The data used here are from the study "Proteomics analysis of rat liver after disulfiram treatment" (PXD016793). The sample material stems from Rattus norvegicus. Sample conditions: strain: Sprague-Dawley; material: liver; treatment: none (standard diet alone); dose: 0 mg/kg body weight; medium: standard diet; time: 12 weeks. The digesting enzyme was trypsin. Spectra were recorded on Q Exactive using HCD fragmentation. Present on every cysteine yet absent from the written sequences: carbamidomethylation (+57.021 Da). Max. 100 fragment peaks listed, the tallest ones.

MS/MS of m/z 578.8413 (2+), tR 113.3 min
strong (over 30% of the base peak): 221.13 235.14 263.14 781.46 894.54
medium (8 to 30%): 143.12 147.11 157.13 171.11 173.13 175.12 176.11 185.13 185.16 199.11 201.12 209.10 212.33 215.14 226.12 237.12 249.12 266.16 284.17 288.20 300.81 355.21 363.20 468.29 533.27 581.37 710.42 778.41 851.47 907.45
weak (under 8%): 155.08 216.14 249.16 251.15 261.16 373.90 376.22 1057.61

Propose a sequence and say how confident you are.
VYIAELLAHK
Confidence: very high

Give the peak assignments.
147.11,y1
284.17,y2
355.21,y3
468.29,y4
710.42,y6
781.46,y7
894.54,y8
1057.61,y9
263.14,b2
376.22,b3
266.16,y2-18
235.14,a2
157.13,internal IA-28
185.13,internal IA
209.10,internal AH